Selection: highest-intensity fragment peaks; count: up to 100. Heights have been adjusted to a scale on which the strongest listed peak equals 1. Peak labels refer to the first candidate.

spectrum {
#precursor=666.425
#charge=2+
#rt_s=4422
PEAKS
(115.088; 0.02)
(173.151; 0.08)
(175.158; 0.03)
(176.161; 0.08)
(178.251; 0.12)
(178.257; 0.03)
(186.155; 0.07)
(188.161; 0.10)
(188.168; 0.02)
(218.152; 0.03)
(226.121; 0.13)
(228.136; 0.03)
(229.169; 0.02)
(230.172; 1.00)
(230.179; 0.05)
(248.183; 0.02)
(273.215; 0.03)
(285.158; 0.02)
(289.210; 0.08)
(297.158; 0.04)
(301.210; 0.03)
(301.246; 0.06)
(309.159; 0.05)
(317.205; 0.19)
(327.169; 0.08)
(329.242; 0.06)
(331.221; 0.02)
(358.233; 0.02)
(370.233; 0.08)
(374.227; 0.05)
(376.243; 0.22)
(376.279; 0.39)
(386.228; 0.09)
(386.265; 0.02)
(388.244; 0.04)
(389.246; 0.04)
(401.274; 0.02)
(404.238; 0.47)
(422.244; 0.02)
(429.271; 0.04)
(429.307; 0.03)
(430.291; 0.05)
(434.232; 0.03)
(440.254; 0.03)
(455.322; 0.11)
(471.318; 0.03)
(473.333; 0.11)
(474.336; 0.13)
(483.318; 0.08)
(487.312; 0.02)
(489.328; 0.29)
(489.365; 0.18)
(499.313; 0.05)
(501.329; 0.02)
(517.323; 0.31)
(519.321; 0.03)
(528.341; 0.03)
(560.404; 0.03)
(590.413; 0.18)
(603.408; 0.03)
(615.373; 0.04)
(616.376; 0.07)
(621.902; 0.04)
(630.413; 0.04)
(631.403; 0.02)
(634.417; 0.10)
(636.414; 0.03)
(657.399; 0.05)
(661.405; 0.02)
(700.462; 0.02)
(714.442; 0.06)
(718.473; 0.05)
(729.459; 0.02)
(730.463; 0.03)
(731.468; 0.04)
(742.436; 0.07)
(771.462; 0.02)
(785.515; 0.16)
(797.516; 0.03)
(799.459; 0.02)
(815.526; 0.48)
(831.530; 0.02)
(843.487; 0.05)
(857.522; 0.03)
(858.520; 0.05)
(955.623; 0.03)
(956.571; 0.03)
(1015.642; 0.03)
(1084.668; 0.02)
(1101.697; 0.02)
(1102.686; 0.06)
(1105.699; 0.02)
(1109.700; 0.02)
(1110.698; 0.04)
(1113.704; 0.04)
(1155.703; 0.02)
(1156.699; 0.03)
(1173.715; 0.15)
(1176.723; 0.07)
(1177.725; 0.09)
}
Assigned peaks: {"int. PQ": 226.121, "whole tag": 230.172, "a(1)": 289.210, "int. PQT-H2O": 309.159, "b(1)": 317.205, "int. PQT": 327.169, "a(2)": 376.243, "y(1)": 376.279, "b(2)-H2O": 386.228, "b(2)": 404.238, "int. LPQT": 440.254, "a(3)": 489.328, "y(2)": 489.365, "b(3)-H2O": 499.313, "b(3)": 517.323, "y(3)": 590.413, "y(4)-H2O": 700.462, "a(5)": 714.442, "y(4)": 718.473, "b(5)": 742.436, "y(5)-H2O": 797.516, "y(5)": 815.526, "b(6)": 843.487, "b(7)": 956.571, "y(7)": 1015.642}
Candidate: [+229.1629]-SSLPQTLK[+229.1629]
How sure: 99%
Modifications: a TMT 6/10/11-plex tag on the N-terminus and a TMT 6/10/11-plex tag on K8
Formula: C54[13C]8H108N12[15N]2O17
Explained intensity: 57%
From protein: PAS modulated sigma54 specific transcriptional regulator, Fis family (Dhaf_2866, B8FXH0)
Position in protein: 310-317
Precursor neutral mass: 1330.835 Da

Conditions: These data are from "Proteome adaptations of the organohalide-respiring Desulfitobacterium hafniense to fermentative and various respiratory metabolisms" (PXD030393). Organism: Desulfitobacterium hafniense DCB-2. Conditions of this sample: strain: DCB-2; material: cells; extract: OFF-Gel peptide fraction; fraction: 12. Digestion: trypsin. MS/MS on Orbitrap Fusion Lumos, fragmentation by HCD.